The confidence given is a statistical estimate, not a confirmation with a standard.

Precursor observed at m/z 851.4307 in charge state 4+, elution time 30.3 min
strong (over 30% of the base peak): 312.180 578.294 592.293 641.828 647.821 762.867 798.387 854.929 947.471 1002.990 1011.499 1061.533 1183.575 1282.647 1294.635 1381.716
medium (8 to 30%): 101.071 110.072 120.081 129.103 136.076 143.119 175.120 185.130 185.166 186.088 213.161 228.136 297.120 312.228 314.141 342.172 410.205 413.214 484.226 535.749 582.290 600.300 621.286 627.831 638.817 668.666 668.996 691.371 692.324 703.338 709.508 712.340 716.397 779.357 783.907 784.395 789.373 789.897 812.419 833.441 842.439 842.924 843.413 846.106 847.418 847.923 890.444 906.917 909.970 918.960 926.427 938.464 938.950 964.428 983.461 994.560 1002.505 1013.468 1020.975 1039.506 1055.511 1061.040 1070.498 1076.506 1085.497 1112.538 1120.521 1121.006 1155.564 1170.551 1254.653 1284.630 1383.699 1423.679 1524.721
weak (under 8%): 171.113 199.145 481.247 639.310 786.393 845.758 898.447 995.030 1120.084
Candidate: AGVNAEERADGLVVQGGALATEPGTLFSAHGDHR (99%)
Intensity explained: 71%
Backbone bonds with an ion: 24 of 33
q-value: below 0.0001
Protein's organism: Nitratidesulfovibrio vulgaris
Stretches of unproven order: A1-V3, N4-A5, E6-A9, P23-T25, G31-D32
Labelled peaks:
- 175.120: y1
- 312.180: y2
- 484.226: y4
- 621.286: y5
- 692.324: y6
- 779.357: y7
- 926.427: y8
- 1039.506: y9
- 1294.635: y12
- 647.821: y12++
- 1423.679: y13
- 712.340: y13++
- 1524.721: y14
- 762.867: y14++
- 798.387: y15++
- 854.929: y16++
- 890.444: y17++
- 918.960: y18++
- 947.471: y19++
- 1011.499: y20++
- 1061.040: y21++
- 228.136: b3
- 413.214: b5
- 898.447: b9
- 1013.468: b10
- 1070.498: b11
- 535.749: b11++
- 1183.575: b12
- 592.293: b12++
- 1282.647: b13
- 641.828: b13++
- 1381.716: b14
- 783.907: b16++
- 812.419: b17++
- 847.923: b18++
- 638.817: y12-H2O++
- 639.310: y12-NH3++
- 703.338: y13-H2O++
- 789.373: y15-H2O++
- 938.464: y19-H2O++
- 938.950: y19-NH3++
- 1002.505: y20-H2O++
- 1002.990: y20-NH3++
- 101.071: a2
- 1254.653: a13
- 143.119: int(GL-CO)
- 171.113: int(GL)
- 185.130: int(AL)
- 185.166: int(LV-CO)
- 186.088: int(NA)
- 199.145: int(VV)
- 213.161: int(LV)
- 312.228: int(LVV)
- 110.072: imm H
- 120.081: imm F
- 1061.533: y21++ M+1

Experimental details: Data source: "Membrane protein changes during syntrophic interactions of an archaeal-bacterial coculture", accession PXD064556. Organisms in this study: Nitratidesulfovibrio vulgaris str. Hildenborough and Methanococcus maripaludis S2. Sample conditions: material: whole cells; medium: CCMA medium, anaerobic, 37 °C; time: stationary phase. The peptides come from proteins digested with trypsin. Mass spectrometer: Orbitrap Exploris 480. Fragmentation method: HCD.